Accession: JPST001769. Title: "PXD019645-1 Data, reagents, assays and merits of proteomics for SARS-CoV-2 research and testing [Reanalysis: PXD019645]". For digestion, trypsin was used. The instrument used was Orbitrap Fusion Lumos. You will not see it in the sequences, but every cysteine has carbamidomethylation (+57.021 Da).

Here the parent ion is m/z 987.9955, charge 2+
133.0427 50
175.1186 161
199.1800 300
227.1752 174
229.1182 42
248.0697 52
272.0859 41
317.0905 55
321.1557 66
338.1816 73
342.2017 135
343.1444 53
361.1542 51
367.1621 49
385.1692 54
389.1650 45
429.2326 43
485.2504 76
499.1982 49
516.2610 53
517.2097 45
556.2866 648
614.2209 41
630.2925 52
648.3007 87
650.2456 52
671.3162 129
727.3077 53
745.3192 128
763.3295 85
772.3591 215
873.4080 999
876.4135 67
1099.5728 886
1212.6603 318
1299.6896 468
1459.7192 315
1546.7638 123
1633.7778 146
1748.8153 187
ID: ILDSSCSLLITTDAFYR 99%
Formula: C87H139N21O29S
Theoretical neutral mass: 1973.9768 Da
Mass error: -0.2 ppm
Intensity explained: 91%
Cleavages seen: 14 of 16
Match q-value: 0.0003
Neutral mass: 1973.976 Da
Order not fixed by the main ion series: none
Assigned peaks:
873.4080	y7
1099.5728	y9
556.2866	y4
1299.6896	y11
1212.6603	y10
1459.7192	y12
199.1800	a2
772.3591	y6
1748.8153	y15
227.1752	b2
175.1186	y1
1633.7778	y14
342.2017	b3
671.3162	y5
745.3192	b7-H2O
1546.7638	y13
763.3295	b7
485.2504	y3
338.1816	y2
876.4135	b8
321.1557	y2-NH3
516.2610	b5
343.1444	internal-CSL-H2O
248.0697	internal-SC
361.1542	internal-CSL
133.0427	imm. C(cam)
389.1650	internal-TTDA
429.2326	b4
229.1182	internal-LD